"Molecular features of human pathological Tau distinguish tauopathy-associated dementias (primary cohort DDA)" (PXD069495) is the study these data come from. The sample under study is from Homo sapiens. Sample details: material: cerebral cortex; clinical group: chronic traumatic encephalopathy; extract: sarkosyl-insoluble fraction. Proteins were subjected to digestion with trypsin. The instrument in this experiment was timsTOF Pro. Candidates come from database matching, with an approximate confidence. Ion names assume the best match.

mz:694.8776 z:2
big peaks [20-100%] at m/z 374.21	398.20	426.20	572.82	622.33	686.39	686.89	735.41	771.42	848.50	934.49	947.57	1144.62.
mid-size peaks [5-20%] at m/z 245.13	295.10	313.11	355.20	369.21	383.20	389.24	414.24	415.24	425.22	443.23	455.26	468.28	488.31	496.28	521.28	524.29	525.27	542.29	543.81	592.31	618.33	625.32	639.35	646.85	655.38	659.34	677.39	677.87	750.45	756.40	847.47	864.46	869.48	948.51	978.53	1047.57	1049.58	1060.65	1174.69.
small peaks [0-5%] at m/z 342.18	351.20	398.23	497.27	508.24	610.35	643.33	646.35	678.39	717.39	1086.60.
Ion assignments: y3 = 389.24, y4 = 488.31, y7 = 771.42, y8 = 934.49, y9 = 1047.57, y9(2+) = 524.29, y10 = 1144.62, y10(2+) = 572.82, y11(2+) = 646.35, b3 = 342.18, b4 = 455.26, b5 = 618.33, int. PGEVL = 496.28, int. FPLY = 521.28, int. PGEVLE = 625.32
Likeliest peptide: PFPLYPGEVLEK
How sure: 99%
Modified residues: none
Elemental formula: C68H101N13O18
Precursor error: +1.4 ppm
Matched intensity: 37%
From protein: Major vault protein (MVP, Q14764)
Protein positions: 96-107
Observed mass: 1387.741 Da
Order taken from the database: P6-E8, L10-K12